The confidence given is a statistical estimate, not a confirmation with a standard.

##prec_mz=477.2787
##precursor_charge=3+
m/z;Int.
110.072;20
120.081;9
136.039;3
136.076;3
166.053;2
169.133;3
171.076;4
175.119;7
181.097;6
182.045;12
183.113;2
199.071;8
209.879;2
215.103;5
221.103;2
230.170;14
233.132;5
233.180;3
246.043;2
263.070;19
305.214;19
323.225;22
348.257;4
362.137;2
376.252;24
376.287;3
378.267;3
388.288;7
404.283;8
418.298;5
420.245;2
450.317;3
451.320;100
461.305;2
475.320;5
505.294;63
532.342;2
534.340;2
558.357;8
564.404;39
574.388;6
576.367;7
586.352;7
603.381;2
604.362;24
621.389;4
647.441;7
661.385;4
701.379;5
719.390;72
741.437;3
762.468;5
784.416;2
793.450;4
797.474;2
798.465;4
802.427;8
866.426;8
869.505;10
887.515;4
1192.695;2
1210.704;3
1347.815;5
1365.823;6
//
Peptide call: [+304.2071]-AEVDM[+15.9949]LK[+304.2071]
ID confidence: 99%
PTMs: a TMTpro tag on the N-terminus, oxidation on M5 and a TMTpro tag on K7; Chemical formula: C50[13C]14H110N10[15N]4O19S; Intensity explained: 64%; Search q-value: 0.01; Source protein: Annexin (ANXA2, A0A9F2WG30); Organism: Python bivittatus; Order taken from the database: none
Interpreted peaks: 451.32 = y1 | 564.40 = y2 | 376.25 = b1 | 505.29 = b2 | 604.36 = b3 | 719.39 = b4 | 866.43 = b5 | 647.44 = y3-CH4SO | 762.47 = y4-CH4SO | 586.35 = b3-H2O | 701.38 = b4-H2O | 802.43 = b5-CH4SO | 348.26 = a1 | 576.37 = a3 | 215.10 = internal VD | 263.07 = internal DM[+15.9949] | 362.14 = internal VDM[+15.9949] | 305.21 = cleaved tag

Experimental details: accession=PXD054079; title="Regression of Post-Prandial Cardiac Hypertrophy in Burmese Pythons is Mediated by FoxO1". The material is from Python bivittatus. The sample was digested using trypsin. The measurements were made on Q Exactive HF-X. Fragment m/z values are singly charged equivalents where a charge could be assigned, and as recorded otherwise.